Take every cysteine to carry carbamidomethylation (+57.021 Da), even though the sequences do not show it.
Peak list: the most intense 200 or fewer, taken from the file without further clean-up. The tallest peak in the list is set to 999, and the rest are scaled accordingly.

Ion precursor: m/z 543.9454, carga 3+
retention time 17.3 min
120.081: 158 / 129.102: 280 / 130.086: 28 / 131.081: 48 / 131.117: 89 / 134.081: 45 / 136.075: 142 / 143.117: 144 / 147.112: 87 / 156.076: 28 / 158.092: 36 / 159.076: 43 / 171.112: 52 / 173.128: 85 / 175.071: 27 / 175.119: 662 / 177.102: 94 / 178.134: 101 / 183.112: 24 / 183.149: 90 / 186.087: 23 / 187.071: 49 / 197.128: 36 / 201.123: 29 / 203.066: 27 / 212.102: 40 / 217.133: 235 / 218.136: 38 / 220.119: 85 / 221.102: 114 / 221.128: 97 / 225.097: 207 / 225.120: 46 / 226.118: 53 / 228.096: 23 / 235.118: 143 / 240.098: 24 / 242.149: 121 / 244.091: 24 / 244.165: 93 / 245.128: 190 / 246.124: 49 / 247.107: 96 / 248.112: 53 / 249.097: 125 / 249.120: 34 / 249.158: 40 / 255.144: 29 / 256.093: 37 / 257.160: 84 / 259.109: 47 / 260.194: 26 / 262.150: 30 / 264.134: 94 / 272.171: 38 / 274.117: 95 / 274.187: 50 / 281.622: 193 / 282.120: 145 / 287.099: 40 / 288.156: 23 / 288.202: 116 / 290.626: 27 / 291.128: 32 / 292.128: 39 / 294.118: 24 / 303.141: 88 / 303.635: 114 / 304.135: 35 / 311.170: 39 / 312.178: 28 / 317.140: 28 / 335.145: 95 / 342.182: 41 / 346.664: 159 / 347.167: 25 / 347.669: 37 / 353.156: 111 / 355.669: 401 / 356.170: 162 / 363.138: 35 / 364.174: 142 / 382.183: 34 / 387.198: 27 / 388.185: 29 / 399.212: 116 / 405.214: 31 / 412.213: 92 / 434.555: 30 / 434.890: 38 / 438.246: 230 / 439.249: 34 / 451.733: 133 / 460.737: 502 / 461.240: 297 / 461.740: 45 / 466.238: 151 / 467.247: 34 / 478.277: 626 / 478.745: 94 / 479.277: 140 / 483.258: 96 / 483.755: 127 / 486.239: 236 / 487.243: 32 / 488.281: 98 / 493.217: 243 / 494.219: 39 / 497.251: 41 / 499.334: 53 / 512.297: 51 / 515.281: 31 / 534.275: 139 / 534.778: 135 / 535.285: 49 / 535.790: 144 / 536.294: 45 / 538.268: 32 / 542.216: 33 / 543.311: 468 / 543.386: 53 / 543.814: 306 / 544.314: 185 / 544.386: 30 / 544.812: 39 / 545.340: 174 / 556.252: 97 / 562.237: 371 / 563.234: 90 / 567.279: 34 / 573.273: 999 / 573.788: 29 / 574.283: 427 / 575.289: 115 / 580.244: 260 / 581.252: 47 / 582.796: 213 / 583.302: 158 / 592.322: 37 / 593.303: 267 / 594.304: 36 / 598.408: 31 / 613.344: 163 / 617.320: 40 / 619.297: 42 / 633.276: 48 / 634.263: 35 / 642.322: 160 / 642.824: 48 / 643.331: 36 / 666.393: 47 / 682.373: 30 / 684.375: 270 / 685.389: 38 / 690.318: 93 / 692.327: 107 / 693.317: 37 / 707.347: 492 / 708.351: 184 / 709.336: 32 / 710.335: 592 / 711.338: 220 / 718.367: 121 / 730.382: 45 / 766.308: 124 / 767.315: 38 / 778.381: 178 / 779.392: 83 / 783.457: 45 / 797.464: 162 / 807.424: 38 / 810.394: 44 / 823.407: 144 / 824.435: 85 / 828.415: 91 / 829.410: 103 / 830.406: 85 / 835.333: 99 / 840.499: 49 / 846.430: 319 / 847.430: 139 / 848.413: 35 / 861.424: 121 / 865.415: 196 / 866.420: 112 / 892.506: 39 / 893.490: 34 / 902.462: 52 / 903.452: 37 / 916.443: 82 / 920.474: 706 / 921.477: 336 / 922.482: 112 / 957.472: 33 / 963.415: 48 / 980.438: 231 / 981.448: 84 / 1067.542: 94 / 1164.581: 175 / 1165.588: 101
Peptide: LSQHPFPLHSSSHR [0.98]
PTMs: none | Calculated monoisotopic mass: 1628.8172 Da | Precursor error: -1.7 ppm | Share of listed intensity explained: 38% | Bonds covered: 12 of 13 | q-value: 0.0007 | Source protein: Probable JmjC domain-containing histone demethylation protein 2C (JMJD1C, Q15652) | Species: Homo sapiens
What each peak is: 573.27 -> y5; 920.47 -> y8; 175.12 -> y1; 710.34 -> y6; 460.74 -> y8(2+); 355.67 -> y6(2+); 921.48 -> y8 M+1; 461.24 -> y8(2+) M+1; 486.24 -> y4; 438.25 -> a4; 711.34 -> y6 M+1; 582.80 -> y10(2+); 1164.58 -> y10; 356.17 -> y6(2+) M+1; 642.32 -> y11-18(2+); 346.66 -> y6-18(2+); 583.30 -> y10(2+) M+1; 120.08 -> F immonium; 466.24 -> b4; 823.41 -> y7; 534.28 -> y9(2+); 534.78 -> y9(2+) M+1; 451.73 -> y8-18(2+); 399.21 -> y3; 922.48 -> y8 M+2; 353.16 -> int SQH; 692.33 -> y6-18; 1165.59 -> y10 M+1; 556.25 -> y5-17; 335.15 -> int SQH-18; 1067.54 -> y9; 412.21 -> y7(2+); 173.13 -> a2; 902.46 -> y8-18; 535.29 -> y9(2+) M+2; 642.82 -> y11-18(2+) M+1; 461.74 -> y8(2+) M+2; 342.18 -> int PFP; 311.17 -> b3-18; 434.89 -> y11(3+) M+1; 807.42 -> b7; 903.45 -> b8-17; 592.32 -> int PFPLH; 693.32 -> y6-17; 158.09 -> y1-17; 643.33 -> y11-18(2+) M+2; 382.18 -> y3-17; 439.25 -> a4 M+1; 538.27 -> precursor-17(3+); 487.24 -> y4 M+1; 434.56 -> y11(3+); 573.79 -> y10-18(2+); 201.12 -> b2; 312.18 -> y2; 347.17 -> y6-18(2+) M+1; 183.11 -> b2-18

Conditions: The sample under study is from Homo sapiens. The sample: strain: Flp-In 293 T-REx; material: cells; genotype: BirA*-GR3KR SUMOylation-deficient glucocorticoid receptor (K277,293,703R), tetracycline-inducible; treatment: dexamethasone; time: 6 h; extract: Strep-Tactin biotin pull-down. The digesting enzyme was trypsin. Setup: LTQ Orbitrap Elite, HCD.